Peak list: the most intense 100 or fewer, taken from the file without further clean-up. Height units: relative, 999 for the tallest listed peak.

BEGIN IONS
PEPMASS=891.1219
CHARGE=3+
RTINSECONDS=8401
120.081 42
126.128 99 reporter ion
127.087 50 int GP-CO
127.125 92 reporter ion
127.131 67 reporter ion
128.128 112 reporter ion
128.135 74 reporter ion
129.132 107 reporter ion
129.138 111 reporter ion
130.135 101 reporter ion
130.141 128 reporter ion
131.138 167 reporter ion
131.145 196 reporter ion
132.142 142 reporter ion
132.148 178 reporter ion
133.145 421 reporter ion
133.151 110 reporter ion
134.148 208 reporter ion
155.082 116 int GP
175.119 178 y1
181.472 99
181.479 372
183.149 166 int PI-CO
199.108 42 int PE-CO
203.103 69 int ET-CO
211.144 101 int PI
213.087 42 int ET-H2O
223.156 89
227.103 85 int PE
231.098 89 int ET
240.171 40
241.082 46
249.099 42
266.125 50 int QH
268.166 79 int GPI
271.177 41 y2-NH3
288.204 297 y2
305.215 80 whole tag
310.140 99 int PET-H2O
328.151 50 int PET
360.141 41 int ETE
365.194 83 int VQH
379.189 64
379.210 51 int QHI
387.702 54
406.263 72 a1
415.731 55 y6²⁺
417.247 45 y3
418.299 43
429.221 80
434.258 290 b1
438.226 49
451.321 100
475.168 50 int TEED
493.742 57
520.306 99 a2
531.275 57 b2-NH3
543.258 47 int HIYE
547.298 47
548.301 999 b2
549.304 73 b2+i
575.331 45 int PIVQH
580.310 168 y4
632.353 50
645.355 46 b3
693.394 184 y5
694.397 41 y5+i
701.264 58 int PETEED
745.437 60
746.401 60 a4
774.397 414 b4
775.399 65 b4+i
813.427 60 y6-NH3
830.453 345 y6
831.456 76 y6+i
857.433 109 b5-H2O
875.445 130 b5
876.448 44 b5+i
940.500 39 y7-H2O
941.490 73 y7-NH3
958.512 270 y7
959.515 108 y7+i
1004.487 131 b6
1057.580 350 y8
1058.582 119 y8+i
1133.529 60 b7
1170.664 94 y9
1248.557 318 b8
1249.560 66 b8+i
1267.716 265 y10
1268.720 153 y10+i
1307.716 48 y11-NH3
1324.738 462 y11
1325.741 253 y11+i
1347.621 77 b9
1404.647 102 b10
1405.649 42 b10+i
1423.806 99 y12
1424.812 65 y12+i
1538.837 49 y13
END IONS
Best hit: (tmtpro)-ENPETEEDVGPIVQHIYELR
Assignment confidence: 0.99
Modified residues: a TMTpro tag on the N-terminus | Molecular formula: C111[13C]7H184N28[15N]2O40 | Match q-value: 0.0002 | Protein's organism: Mus musculus | Measured neutral mass: 2670.344 Da | Stretches of unproven order: none

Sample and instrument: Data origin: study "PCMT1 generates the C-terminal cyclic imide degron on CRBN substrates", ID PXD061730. The study covers Homo sapiens and Mus musculus. Conditions of this sample: run type: fraction series; material: hippocampus; tmt channels: wild type and Crbn knockout mice (4 each); fraction: 4. Enzymatic digestion was performed using trypsin. The instrument was Orbitrap Eclipse, and the fragmentation method was HCD.